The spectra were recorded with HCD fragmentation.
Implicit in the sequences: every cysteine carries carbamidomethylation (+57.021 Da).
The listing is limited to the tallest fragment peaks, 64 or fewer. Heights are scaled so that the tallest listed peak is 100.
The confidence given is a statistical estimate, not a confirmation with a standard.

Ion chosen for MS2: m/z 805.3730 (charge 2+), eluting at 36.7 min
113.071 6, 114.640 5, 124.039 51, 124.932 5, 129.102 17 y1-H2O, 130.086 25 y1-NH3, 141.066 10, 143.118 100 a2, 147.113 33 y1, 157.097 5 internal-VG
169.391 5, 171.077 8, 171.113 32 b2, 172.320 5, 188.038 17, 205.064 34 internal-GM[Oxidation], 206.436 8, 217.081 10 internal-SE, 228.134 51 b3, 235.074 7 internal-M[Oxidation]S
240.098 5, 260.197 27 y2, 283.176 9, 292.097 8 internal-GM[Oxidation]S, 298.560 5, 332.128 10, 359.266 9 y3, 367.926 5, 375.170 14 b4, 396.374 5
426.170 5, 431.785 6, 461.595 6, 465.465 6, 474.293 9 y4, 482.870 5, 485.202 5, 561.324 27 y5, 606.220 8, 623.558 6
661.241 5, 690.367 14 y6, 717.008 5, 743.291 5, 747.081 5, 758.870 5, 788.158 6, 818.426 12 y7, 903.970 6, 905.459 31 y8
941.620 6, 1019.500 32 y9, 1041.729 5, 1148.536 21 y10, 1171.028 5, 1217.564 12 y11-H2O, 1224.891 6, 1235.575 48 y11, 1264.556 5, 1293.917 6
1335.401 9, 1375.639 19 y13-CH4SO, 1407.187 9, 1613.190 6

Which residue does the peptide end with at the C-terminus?
Lysine (K)

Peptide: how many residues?
A total of 15 residues.

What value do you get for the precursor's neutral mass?
In daltons, 1608.731, from (m/z − 1.00728) × 2.

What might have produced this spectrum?
AVGM[Oxidation]SENSQESDVIK - firm

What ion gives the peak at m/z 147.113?
m/z 147.113 is labelled y1, which refers to the last residue (K), charge 1+.

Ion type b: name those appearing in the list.
b2, b3 and b4.

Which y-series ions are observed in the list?
y1, y2, y3, y4, y5, y6, y7, y8, y9, y10 and y11.